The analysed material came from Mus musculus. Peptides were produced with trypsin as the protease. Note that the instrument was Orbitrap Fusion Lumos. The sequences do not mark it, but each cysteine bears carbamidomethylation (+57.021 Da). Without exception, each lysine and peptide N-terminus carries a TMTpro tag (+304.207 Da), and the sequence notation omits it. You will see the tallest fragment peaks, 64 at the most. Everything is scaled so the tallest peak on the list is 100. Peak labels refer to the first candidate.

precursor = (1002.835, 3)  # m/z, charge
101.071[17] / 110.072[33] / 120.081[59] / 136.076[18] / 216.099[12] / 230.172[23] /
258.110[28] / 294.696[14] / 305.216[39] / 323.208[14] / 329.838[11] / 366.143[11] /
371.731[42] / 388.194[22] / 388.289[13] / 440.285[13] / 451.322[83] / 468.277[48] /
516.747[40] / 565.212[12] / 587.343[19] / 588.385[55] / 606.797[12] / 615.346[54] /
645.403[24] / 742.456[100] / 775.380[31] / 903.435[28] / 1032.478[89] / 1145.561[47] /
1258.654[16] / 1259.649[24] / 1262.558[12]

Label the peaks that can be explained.
451.32 [y1 +K] | 588.39 [y2 +H] | 294.70 [y2 2+] | 645.40 [y3 +G] | 323.21 [y3 2+] | 742.46 [y4 +P] | 371.73 [y4 2+] | 468.28 [b1 +Y] | 615.35 [b2 +F] | 775.38 [b3 +C] | 903.44 [b4 +Q] | 1032.48 [b5 +E] | 1145.56 [b6 +I] | 1258.65 [b7 +L] | 440.29 [a1] | 587.34 [a2] | 216.10 [internal SQ] | 258.11 [internal QE] | 565.21 [internal FCQE] | 101.07 [Imm-Q] | 110.07 [Imm-H] | 120.08 [Imm-F] | 136.08 [Imm-Y] | 305.22 [tag ion] | 1259.65 [b7 M+1]

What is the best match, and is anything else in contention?
YFCQEILSFASQQEDNPGHK (confidence 99%)

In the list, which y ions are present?
y1, y2, y3 and y4.

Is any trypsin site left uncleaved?
No missed sites.

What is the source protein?
Trafficking protein particle complex subunit 10 (Trappc10, Q3TLI0), residues 558 to 577.

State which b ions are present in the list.
b1, b2, b3, b4, b5, b6 and b7.